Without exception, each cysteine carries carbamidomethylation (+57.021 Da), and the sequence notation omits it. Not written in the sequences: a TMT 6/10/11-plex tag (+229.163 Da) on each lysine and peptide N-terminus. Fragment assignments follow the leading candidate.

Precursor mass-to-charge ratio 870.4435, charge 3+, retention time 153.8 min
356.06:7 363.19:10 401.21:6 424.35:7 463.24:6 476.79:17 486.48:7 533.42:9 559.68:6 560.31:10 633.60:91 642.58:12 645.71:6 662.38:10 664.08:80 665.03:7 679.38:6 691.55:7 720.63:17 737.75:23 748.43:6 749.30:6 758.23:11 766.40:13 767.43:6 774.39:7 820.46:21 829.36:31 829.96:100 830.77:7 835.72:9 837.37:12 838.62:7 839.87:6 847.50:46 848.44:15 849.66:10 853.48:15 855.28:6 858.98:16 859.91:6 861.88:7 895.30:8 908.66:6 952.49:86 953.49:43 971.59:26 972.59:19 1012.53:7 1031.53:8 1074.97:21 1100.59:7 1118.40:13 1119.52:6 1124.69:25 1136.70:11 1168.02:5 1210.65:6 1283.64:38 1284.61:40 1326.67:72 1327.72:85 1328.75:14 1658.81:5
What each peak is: y3 (363.19); b8^2 (476.79); y9^2 (486.48); y5 (533.42); b11-H2O^2 (633.60); b11^2 (642.58); y6 (662.38); y12^2 (664.08); b5 (679.38); y13^2 (737.75); b6-H2O (748.43); b6 (766.40); b6 M+1 (767.43); y15^2 (829.36); a7 (837.37); b7-H2O (847.50); b7-H2O M+1 (848.44); b8 (952.49); b8 M+1 (953.49); y9 (971.59); y9 M+1 (972.59); b9-H2O (1031.53); b19^2 (1074.97); y10 (1100.59); b10 (1136.70); b11 (1283.64); y12 (1326.67)
Putative IDs:
1) STSSSSVSPSFPEEPVLEAVSTR (highly likely)
Calculated monoisotopic mass: 2608.3071 Da | Bonds covered: 11 of 22 | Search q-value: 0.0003

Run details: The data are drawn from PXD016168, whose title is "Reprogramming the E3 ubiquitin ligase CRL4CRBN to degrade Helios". The sample derives from Homo sapiens. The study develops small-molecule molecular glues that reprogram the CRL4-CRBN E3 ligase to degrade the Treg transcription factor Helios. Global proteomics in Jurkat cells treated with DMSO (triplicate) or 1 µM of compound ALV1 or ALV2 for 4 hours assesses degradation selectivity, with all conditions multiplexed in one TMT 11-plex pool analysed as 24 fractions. Sample conditions: run type: fraction series; strain: Jurkat; material: cells; health: T-cell acute lymphoblastic leukemia cell line; time: 4 hours; tmt channels: vehicle (DMSO) x3, ALV1 1 µM, ALV2 1 µM; fraction: 7. The digesting enzyme was trypsin. The mass spectrometer used was Orbitrap Fusion Lumos, with CID as the fragmentation method. MS2 resolution: low (0.5 m/z tolerance).